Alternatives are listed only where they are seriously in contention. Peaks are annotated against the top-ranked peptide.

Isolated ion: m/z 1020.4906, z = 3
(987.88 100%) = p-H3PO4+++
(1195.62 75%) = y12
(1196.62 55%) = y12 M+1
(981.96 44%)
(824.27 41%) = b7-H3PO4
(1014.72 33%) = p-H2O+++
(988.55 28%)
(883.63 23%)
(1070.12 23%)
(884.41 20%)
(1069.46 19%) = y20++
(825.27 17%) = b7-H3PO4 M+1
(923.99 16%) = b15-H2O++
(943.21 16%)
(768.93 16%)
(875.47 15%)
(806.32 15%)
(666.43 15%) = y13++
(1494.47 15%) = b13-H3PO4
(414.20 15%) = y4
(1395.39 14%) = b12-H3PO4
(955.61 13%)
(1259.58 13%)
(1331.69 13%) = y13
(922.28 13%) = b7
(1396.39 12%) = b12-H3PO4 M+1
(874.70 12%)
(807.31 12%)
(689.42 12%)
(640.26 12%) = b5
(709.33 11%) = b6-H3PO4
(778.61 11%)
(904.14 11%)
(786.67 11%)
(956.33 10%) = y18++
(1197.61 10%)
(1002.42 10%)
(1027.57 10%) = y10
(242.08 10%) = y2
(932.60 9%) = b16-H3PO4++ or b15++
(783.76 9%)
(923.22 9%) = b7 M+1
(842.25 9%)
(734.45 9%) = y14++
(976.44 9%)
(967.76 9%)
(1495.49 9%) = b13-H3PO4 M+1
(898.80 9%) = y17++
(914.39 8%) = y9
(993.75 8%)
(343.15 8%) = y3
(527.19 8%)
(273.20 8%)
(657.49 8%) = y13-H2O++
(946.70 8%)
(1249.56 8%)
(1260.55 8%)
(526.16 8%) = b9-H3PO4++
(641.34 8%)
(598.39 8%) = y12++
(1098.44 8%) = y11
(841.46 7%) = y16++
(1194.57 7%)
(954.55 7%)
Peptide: ESR(+10)QES(ph)DPEDDDVK(+8)K(+8)PALQSSVVATSK(+8)
Confidence: more likely than not
Competing matches: ES(ph)R(+10)QESDPEDDDVK(+8)K(+8)PALQSSVVATSK(+8) (less likely)
The doubt is over which residue is modified.
Protein: Pinin (PNN, Q9H307)
Protein's organism: Homo sapiens
Measured neutral mass: 3058.450 Da

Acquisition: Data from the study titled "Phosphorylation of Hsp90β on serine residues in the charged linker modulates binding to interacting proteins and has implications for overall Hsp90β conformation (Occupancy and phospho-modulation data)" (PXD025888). The sample material stems from Homo sapiens. Mass spectrometer used: Orbitrap Fusion. Expect fragment mass errors of up to 0.5 m/z.